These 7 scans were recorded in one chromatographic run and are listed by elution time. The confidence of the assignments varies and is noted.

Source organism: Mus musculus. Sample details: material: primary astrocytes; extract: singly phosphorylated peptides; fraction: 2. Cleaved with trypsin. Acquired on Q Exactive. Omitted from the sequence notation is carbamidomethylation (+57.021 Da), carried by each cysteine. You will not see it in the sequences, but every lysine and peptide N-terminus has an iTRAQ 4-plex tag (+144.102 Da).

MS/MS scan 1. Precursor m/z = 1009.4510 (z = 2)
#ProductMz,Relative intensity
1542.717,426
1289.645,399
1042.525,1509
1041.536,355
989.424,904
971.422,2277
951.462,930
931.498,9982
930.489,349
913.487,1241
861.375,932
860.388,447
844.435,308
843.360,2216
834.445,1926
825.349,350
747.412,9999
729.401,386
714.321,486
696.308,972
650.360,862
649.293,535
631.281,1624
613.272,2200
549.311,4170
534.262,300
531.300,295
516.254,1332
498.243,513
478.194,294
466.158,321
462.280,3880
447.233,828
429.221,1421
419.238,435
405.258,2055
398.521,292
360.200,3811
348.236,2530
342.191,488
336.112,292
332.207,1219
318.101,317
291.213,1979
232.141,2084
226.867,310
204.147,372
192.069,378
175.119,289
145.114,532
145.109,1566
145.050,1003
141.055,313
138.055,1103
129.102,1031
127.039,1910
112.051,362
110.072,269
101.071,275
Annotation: 291.21 y1 +K; 348.24 y2 +G; 405.26 y3 +G; 462.28 y4 +G; 549.31 y5 +S; 650.36 y6 +T; 747.41 y7 +P; 834.45 y8 +S; 931.50 y9 +P; 232.14 b1 +S; 360.20 b2 +Q; 447.23 b3 +S; 534.26 b4 +S; 649.29 b5 +D; 531.30 y5-H2O; 729.40 y7-H2O; 913.49 y9-H2O; 1041.54 y10-H2O; 1042.53 y10-NH3; 342.19 b2-H2O; 429.22 b3-H2O; 516.25 b4-H2O; 631.28 b5-H2O; 861.38 b7-H3PO4; 989.42 b8-H3PO4; 204.15 a1; 332.21 a2; 419.24 a3; 101.07 imm. Q; 145.11 tag ion
Call: SQSSDT(ph)EQPSPTSGGGK - probable, 90% or SQSS(ph)DTEQPSPTSGGGK - unlikely, 10%
Mass error: -0.3 ppm; Source protein: Eukaryotic translation initiation factor 4B (Eif4b, Q8BGD9); Residues: 495-511; Taxon: Mus musculus; Measured neutral mass: 2016.887 Da

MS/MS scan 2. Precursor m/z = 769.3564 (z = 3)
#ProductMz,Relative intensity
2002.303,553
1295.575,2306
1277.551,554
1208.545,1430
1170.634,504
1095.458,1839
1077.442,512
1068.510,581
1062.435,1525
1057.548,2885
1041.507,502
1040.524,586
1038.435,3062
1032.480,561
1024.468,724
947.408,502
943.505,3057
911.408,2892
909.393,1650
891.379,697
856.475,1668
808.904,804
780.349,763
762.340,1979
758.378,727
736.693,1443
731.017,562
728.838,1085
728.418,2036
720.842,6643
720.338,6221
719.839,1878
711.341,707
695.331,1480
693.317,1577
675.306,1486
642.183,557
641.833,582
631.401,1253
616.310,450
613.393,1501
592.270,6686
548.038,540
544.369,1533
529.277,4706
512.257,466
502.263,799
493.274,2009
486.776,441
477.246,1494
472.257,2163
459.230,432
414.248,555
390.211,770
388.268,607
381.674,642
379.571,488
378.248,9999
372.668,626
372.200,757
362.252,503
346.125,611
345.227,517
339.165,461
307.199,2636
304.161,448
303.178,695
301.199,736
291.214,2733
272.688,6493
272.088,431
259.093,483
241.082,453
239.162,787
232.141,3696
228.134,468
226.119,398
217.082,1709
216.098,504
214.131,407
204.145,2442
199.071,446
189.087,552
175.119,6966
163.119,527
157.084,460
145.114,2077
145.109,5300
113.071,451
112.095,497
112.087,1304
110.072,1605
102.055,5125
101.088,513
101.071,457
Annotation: 175.12 y1 +R; 544.37 y3 +PK; 272.69 y3^2+; 232.14 b1 +S; 303.18 b2 +A; 390.21 b3 +S; 477.25 b4 +S; 592.27 b5 +D; 693.32 b6 +T; 780.35 b7 +S; 909.39 b8 +E; 1038.44 b9 +E; 613.39 y4-H3PO4; 307.20 y4-H3PO4^2+; 728.42 y5-H3PO4; 856.48 y6-H3PO4; 943.51 y7-H3PO4; 1024.47 y7-NH3; 472.26 y7-H3PO4^2+; 1057.55 y8-H3PO4; 529.28 y8-H3PO4^2+; 1170.63 y9-H3PO4; 758.38 y12-H3PO4^2+; 808.90 y13-H3PO4^2+; 372.20 b3-H2O; 459.23 b4-H2O; 675.31 b6-H2O; 762.34 b7-H2O; 891.38 b8-H2O; 204.15 a1; 736.69 prec-H3PO4^3+; 189.09 internal-TS; 199.07 internal-DT-H2O; 216.10 internal-SQ; 217.08 internal-DT; 228.13 internal-LN; 241.08 internal-EE-H2O; 259.09 internal-EE; 346.13 internal-SEE; 101.07 imm. Q; 102.06 imm. E; 112.09 imm. R-NH3; 145.11 tag ion
Call: SASSDTSEELNSQDS(ph)PKR - probable, 90%
Mass error: +6.9 ppm; Source protein: Na(+)/H(+) exchange regulatory cofactor NHE-RF1 (Nherf1, P70441); Residues: 283-300; Taxon: Mus musculus; Measured neutral mass: 2305.047 Da

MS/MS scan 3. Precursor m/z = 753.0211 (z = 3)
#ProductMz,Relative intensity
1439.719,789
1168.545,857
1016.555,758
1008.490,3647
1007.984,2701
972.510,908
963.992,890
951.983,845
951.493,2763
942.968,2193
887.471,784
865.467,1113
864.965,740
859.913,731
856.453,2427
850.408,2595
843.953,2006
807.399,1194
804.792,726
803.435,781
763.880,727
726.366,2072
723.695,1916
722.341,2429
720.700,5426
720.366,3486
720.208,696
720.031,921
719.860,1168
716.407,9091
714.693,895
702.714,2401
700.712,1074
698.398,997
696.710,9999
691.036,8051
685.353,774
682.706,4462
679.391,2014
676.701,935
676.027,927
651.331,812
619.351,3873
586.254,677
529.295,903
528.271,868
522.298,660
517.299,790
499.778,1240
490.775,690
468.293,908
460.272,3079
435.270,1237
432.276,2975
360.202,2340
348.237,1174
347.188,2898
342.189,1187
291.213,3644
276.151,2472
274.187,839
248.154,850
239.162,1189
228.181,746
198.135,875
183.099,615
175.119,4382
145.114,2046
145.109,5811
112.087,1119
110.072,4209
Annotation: 291.21 y1 +K; 348.24 y2 +G; 435.27 y3 +S; 522.30 y4 +S; 619.35 y5 +P; 716.41 y6 +P; 276.15 b1 +M; 347.19 b2 +A; 460.27 b3 +L; 274.19 y1-NH3; 698.40 y6-H2O; 499.78 y9-H3PO4^2+; 651.33 y12-H3PO4^2+; 719.86 y13-H3PO4^2+; 850.41 y16-H3PO4^2+; 529.30 b4-H2O; 722.34 b13-H3PO4^2+; 248.15 a1; 432.28 a3; 720.37 prec-H3PO4^3+; 110.07 imm. H; 112.09 imm. R-NH3; 145.11 tag ion; 720.70 prec-H3PO4^3+ M+1
Call: MALSSSHSSEGRS(ph)PPSSGK - possible, 40% or MALSSSHS(ph)SEGRSPPSSGK - unlikely, 35% or MALSSSHSS(ph)EGRSPPSSGK - unlikely, 10% or MALS(ph)SSHSSEGRSPPSSGK - unlikely, 5%
Source protein: Protein ECT2 (Ect2, Q07139); Residues: 853-871; Taxon: Mus musculus; Measured neutral mass: 2256.041 Da

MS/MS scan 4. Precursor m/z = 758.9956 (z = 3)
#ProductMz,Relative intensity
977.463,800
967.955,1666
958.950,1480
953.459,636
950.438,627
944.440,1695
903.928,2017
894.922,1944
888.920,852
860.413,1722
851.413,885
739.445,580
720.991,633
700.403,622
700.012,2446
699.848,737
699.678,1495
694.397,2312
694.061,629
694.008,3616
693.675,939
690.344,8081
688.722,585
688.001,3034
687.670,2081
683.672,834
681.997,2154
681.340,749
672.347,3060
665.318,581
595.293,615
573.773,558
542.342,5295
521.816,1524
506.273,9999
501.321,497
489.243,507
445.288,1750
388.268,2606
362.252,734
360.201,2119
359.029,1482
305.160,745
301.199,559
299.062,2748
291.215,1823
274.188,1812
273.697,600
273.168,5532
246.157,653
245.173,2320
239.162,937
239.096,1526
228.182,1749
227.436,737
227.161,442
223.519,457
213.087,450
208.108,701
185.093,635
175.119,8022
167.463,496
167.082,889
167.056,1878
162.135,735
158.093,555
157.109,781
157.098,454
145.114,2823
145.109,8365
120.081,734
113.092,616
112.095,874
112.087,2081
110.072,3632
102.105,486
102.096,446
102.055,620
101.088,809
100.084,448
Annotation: 175.12 y1 +R; 506.27 y4 +PSF; 273.17 b1 +Q; 360.20 b2 +S; 157.11 y1-H2O; 158.09 y1-NH3; 305.16 y2-NH3; 489.24 y4-NH3; 672.35 y6-H3PO4; 690.34 y12-H3PO4^2+; 245.17 a1; 102.06 imm. E; 110.07 imm. H; 112.09 imm. R-NH3; 120.08 imm. F; 145.11 tag ion
Call: QSPSSS(ph)PTHERSPS(ph)PSFR - possible, 40% or QSPS(ph)SSPTHERSPS(ph)PSFR - unlikely, 20% or QSPSS(ph)SPTHERSPS(ph)PSFR - unlikely, 10% or QSPSSS(ph)PTHERS(ph)PSPSFR - unlikely, 5% or anything else - unlikely, 25%
Measured neutral mass: 2273.965 Da

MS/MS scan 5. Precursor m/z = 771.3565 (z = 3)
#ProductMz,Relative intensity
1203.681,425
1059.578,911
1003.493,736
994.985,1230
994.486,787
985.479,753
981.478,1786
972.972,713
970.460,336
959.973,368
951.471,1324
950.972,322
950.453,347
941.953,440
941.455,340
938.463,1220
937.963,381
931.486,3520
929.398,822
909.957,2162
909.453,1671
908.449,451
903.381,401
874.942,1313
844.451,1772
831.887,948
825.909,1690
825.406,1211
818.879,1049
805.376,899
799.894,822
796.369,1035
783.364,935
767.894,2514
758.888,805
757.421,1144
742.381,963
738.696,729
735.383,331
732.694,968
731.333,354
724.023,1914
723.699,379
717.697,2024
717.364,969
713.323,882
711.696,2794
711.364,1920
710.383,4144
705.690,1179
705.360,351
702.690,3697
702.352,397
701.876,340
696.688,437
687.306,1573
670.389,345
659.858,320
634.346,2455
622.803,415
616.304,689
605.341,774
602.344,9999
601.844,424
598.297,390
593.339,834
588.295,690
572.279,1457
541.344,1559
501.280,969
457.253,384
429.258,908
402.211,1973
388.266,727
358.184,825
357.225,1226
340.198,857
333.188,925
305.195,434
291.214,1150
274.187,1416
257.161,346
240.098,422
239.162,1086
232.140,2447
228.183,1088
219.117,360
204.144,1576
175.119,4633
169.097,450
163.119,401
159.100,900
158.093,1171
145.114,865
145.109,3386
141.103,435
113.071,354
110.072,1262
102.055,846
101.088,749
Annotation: 175.12 y1 +R; 274.19 y2 +V; 605.34 y5 +AIM(ox); 908.45 y8 +SSE; 634.35 y10^2+ +KS; 742.38 y12^2+ +TD; 799.89 y13^2+ +D; 232.14 b1 +S; 333.19 b2 +T; 158.09 y1-NH3; 257.16 y2-NH3; 357.23 y3-CH4SO; 541.34 y5-CH4SO; 670.39 y6-CH4SO; 717.36 y6-NH3; 757.42 y7-CH4SO; 844.45 y8-CH4SO; 931.49 y9-CH4SO; 1203.68 y10-CH4SO; 602.34 y10-CH4SO^2+; 710.38 y12-CH4SO^2+; 767.89 y13-CH4SO^2+; 941.46 y16-H3PO4^2+; 402.21 b3-H3PO4; 501.28 b4-H3PO4; 616.30 b5-H3PO4; 731.33 b6-H3PO4; 805.38 b13-H3PO4^2+; 204.14 a1; 305.20 a2; 738.70 prec-H3PO4^3+; 102.06 imm. E; 145.11 tag ion; 941.95 y16-H3PO4^2+ M+1
Call: STS(ph)VDDTDKSSSEAIM(ox)VR - confident, 99%
Mass error: -0.8 ppm; Source protein: Cordon-bleu protein-like 1 (Cobll1, Q3UMF0); Residues: 364-381; Taxon: Mus musculus; Measured neutral mass: 2311.048 Da

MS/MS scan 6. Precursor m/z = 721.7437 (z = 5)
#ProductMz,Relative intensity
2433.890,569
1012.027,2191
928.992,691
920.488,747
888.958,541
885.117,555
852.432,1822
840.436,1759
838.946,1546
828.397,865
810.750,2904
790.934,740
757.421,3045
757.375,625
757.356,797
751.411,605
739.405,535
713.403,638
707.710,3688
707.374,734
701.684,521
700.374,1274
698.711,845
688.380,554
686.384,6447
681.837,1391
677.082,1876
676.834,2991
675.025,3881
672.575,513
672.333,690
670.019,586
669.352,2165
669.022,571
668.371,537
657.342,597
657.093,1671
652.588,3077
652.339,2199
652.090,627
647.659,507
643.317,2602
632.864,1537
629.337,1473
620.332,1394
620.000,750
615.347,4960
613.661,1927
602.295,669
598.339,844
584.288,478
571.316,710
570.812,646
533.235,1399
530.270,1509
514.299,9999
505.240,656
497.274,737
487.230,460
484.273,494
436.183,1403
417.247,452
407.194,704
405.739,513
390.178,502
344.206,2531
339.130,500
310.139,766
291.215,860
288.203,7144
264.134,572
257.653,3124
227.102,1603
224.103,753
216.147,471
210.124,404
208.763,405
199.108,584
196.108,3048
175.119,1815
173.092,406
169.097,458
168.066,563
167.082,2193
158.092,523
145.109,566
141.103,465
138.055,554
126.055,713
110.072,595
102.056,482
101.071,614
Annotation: 175.12 y1 +R; 288.20 y2 +I; 417.25 y3 +E; 514.30 y4 +P; 257.65 y4^2+; 615.35 y5 +T; 686.38 y6 +A; 757.42 y7 +A; 216.15 b1 +A; 344.21 b2 +Q; 643.32 b5 +PSD; 757.36 b6 +N; 828.40 b7 +A; 928.99 b14^2+; 158.09 y1-NH3; 497.27 y4-NH3; 668.37 y6-H2O; 669.35 y6-NH3; 739.41 y7-H2O; 920.49 b14-NH3^2+; 1012.03 b16-H3PO4^2+; 141.10 internal-AP-CO; 169.10 internal-AP; 173.09 internal-AT; 199.11 internal-TP; 227.10 internal-PE; 310.14 internal-PPD; 407.19 internal-PPPD; 101.07 imm. Q; 102.06 imm. E; 145.11 tag ion
Call: AQPSDNAPEKGNKSPS(ph)PPPDGS(ph)PAATPEIR - likely, 80% or AQPSDNAPEKGNKS(ph)PSPPPDGS(ph)PAATPEIR - unlikely, 10% or anything else - unlikely, 10%
Source protein: Myc box-dependent-interacting protein 1 (Bin1, O08539); Residues: 283-312; Taxon: Mus musculus; Measured neutral mass: 3603.682 Da

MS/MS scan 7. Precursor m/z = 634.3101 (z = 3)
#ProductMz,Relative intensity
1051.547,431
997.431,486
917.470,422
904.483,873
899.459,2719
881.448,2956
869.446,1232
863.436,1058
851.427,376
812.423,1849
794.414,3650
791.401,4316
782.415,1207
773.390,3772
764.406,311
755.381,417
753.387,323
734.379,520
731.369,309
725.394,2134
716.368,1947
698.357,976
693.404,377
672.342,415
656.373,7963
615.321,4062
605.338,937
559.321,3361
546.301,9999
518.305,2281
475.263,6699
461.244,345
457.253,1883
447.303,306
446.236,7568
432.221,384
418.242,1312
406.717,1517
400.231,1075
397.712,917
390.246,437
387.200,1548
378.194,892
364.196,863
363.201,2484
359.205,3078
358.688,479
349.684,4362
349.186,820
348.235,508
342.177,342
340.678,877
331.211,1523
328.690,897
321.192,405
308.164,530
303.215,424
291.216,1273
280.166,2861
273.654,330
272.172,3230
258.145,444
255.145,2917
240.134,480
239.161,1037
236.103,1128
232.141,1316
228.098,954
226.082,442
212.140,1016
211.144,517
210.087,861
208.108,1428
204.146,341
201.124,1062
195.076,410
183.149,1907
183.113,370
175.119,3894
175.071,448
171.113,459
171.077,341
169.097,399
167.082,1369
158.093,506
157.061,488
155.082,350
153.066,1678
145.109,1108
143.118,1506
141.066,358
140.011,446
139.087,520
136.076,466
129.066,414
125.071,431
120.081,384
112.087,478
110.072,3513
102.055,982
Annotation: 175.12 y1 +R; 272.17 y2 +P; 359.21 y3 +S; 446.24 y4 +S; 559.32 y5 +L; 280.17 y5^2+; 656.37 y6 +P; 328.69 y6^2+; 997.43 y9 +SSS(ph); 232.14 b1 +S; 331.21 b2 +V; 418.24 b3 +S; 475.26 b4 +G; 546.30 b5 +A; 734.38 b7 +ST; 791.40 b8 +G; 904.48 b9 +L; 158.09 y1-NH3; 255.15 y2-NH3; 342.18 y3-NH3; 725.39 y7-H3PO4; 363.20 y7-H3PO4^2+; 812.42 y8-H3PO4; 406.72 y8-H3PO4^2+; 899.46 y9-H3PO4; 400.23 b3-H2O; 457.25 b4-H2O; 615.32 b6-H2O; 716.37 b7-H2O; 773.39 b8-H2O; 204.15 a1; 303.22 a2; 390.25 a3; 518.31 a5; 129.07 internal-GA; 143.12 internal-GL-CO; 157.06 internal-SS-H2O; 171.11 internal-GL; 175.07 internal-SS; 183.11 internal-LS-H2O; 183.15 internal-PL-CO; 201.12 internal-LS; 211.14 internal-PL; 240.13 internal-GLS-H2O; 258.15 internal-GLS; 112.09 imm. R-NH3; 145.11 tag ion
Call: SVSGASTGLSSS(ph)PLSSPR - confident, 99%
Mass error: +1.3 ppm; Source protein: Serine/threonine-protein kinase BRSK1 (Brsk1, Q5RJI5); Residues: 432-449; Taxon: Mus musculus; Measured neutral mass: 1899.908 Da